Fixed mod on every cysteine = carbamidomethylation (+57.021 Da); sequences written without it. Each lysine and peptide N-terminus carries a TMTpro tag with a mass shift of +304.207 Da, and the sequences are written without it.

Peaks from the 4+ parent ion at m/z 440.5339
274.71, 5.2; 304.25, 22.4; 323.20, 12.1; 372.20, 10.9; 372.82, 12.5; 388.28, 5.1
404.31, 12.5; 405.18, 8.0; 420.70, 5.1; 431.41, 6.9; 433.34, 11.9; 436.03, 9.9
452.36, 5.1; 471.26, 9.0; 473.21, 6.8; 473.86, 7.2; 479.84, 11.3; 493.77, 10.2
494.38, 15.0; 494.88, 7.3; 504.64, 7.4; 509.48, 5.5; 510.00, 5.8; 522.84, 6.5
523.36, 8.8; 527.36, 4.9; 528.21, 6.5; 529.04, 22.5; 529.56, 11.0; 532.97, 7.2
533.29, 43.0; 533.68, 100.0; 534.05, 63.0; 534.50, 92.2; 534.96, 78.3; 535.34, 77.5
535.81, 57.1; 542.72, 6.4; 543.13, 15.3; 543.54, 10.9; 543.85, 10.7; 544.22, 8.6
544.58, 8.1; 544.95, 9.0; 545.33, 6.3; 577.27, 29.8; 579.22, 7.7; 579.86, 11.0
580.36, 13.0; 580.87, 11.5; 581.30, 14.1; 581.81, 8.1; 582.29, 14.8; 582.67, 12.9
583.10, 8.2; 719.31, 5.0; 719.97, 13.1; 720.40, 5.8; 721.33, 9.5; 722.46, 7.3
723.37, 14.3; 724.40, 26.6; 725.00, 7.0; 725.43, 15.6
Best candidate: MLGKGGKR
Conf.: highly likely, 90%
Monoisotopic mass: 1758.1120 Da | Mass error: -3.1 ppm | Matched intensity: 4% | Cleavages seen: 1 of 7 | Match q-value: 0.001 | Taxon: Homo sapiens
Peak labels: y4 (721.33); y5 2+ or b6 2+ (577.27)

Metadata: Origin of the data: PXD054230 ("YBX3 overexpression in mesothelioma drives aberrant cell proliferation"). Source organism: Homo sapiens. The study examines changes in RNA-binding proteins in malignant pleural mesothelioma using orthogonal organic phase separation (OOPS). Interfaces (RNA-bound proteins) and inputs (total proteome) of three patient-derived mesothelioma cell lines and healthy primary control cells grown under standard conditions were TMT-multiplexed and analysed, with each deposited result covering all cell lines. OOPS (AGPC phase partition) interfaces and inputs solubilised in RapiGest, reduced, alkylated, trypsin digested, TMTpro labelled, high-pH reverse-phase fractionated; nano-LC C18 on Orbitrap Eclipse, DDA with TMT MS2/MS3. Conditions of this sample: material: cultured cells; mixed conditions: mesothelioma patient-derived cell lines 7T, 8T, 13T and healthy primary control cells. The enzyme used for digestion was trypsin. Dissociation method: CID. Fragment masses are of low resolution, good to about 0.5 m/z.